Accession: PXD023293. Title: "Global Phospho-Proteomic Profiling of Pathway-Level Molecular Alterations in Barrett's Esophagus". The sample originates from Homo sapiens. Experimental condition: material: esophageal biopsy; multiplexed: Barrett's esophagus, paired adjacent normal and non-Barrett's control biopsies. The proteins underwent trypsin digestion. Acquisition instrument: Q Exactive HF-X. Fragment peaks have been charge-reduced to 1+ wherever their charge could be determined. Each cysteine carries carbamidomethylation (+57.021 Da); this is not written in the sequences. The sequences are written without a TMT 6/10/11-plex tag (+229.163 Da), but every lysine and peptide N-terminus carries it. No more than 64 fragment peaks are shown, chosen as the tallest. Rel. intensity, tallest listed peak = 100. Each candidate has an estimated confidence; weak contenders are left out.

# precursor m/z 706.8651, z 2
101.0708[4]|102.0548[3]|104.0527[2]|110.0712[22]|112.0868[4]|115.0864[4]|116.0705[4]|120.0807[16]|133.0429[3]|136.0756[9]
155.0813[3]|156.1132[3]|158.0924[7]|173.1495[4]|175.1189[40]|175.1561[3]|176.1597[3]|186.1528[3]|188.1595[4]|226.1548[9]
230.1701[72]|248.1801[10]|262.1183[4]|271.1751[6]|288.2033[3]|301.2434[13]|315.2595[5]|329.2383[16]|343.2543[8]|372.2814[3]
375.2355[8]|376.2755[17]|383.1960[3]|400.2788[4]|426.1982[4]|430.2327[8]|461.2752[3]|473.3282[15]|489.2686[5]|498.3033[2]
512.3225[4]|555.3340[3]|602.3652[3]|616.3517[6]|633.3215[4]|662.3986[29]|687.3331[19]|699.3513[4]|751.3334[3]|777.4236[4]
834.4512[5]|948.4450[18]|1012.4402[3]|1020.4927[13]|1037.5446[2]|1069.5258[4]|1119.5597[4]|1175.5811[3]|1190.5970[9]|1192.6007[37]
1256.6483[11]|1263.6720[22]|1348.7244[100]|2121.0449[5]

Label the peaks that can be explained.
175.1189  y1 +R
288.2033  y2 +I
662.3986  y5 +FNI
777.4236  y6 +D
329.2383  b1 +V
489.2686  b2 +C
751.3334  b4 +M(ox)D
1012.4402  b6 +FN
158.0924  y1-NH3
271.1751  y2-NH3
498.3033  y4-NH3
1020.4927  y8-CH4SO
687.3331  b4-CH4SO
948.4450  b6-CH4SO
301.2434  a1
461.2752  a2
104.0527  Imm-M
112.0868  Imm-R-NH3
120.0807  Imm-F
133.0429  Imm-C(cam)
230.1701  whole tag

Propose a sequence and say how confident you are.
1. VCM(ox)DFNIIR (confidence 0.99)